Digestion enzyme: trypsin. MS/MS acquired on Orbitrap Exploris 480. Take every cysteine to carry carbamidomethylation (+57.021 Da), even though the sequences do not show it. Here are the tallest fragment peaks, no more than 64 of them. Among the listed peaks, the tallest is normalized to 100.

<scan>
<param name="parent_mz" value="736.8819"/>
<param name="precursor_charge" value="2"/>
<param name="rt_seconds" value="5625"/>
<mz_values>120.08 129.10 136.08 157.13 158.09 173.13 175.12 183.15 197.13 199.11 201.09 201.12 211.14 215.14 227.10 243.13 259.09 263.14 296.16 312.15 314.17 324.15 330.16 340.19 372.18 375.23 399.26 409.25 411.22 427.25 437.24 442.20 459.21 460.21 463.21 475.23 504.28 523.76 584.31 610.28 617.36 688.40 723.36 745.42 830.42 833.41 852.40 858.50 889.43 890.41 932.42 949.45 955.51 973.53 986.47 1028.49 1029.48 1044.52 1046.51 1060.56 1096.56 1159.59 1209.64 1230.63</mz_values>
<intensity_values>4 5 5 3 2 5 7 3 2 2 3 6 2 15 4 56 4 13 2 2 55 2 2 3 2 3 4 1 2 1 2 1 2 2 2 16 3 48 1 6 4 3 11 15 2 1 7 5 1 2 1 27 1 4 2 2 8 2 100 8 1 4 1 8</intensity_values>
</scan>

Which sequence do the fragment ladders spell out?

The precursor appears at m/z 736.8819 with charge 2+; its neutral mass is 1471.749 Da.

The y ions, taken from the C-terminus, build up from water plus a proton (19.018):
y1 175.12: +156.10 = R
y3 463.21: +288.09 = possibly C(+57.02) + Q (order not shown)
y4 610.28: +147.07 = F
y5 723.36: +113.08 = L/I
y6 852.40: +129.04 = E
y7 949.45: +97.05 = P
y8 1046.51: +97.06 = P
y9 1159.59: +113.08 = L/I
y10 1230.63: +71.04 = A
Difference between MH+ and the last y ion: 242.13 = possibly E + L/I, or K + N (order not shown)

b ions: N-terminus first, starting mass one proton (1.007):
b2 243.13: +242.12 = possibly E + L/I, or K + N (order not shown)
b3 314.17: +71.04 = A
b4 427.25: +113.08 = L/I

Together the steps give {242.12}ALPPELF{288.09}R, with each open stretch written as its mass. I and L are not distinguished.

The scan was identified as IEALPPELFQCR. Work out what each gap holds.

The gap of 242.12 is IE, calculated 242.127.
The gap of 288.09 is QC[Carbamidomethyl], calculated 288.089.
Calculated mass 1471.749 Da; observed 1471.749 Da.

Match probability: 99%
Explained peaks: y1 = 175.12; y3 = 463.21; y4 = 610.28; y5 = 723.36; y6 = 852.40; y7 = 949.45; y7^2+ = 475.23; y8 = 1046.51; y8^2+ = 523.76; y9 = 1159.59; y10 = 1230.63; b2 = 243.13; b3 = 314.17; b4 = 427.25; y1-NH3 = 158.09; y7-NH3 = 932.42; y8-H2O = 1028.49; y8-NH3 = 1029.48; b3-H2O = 296.16; a2 = 215.14; a4 = 399.26; int. LP-CO = 183.15; int. PE-CO = 199.11; int. EA = 201.09; int. LP = 211.14; int. PE = 227.10; int. PPE = 324.15; int. PEL = 340.19; int. EALP = 411.22; int. LPPE = 437.24; int. PPELF = 584.31; immonium F = 120.08